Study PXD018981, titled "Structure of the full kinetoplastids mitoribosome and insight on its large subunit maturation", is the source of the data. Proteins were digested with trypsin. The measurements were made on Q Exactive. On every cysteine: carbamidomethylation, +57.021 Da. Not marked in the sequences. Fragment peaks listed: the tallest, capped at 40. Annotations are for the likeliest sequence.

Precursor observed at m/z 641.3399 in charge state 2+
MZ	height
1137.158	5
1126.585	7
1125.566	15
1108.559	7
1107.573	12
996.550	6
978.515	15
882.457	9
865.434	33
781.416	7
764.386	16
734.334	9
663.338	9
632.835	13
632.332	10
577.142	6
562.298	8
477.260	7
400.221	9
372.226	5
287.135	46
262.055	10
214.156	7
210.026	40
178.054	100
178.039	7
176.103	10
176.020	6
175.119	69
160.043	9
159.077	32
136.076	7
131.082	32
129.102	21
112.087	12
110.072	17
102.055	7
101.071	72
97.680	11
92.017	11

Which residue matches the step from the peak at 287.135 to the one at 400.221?
The spacing of 113.086 matches leucine or isoleucine (L/I), whose residue mass is 113.084.

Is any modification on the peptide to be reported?
Negative.

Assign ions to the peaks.
* 101.071 = imm(Q)
* 112.087 = imm(R-17)
* 131.082 = a2
* 136.076 = imm(Y)
* 159.077 = b2
* 175.119 = y1
* 287.135 = b3
* 372.226 = a4
* 400.221 = b4
* 477.260 = y3-17
* 562.298 = y8^2+
* 632.332 = p-18^2+
* 632.835 = p-17^2+
* 663.338 = y4-17
* 764.386 = y5-17
* 781.416 = y5
* 865.434 = y6-17
* 882.457 = y6
* 978.515 = y7-17
* 1107.573 = b9

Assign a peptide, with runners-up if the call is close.
SAQLTTWYRR
Posterior probability: 99%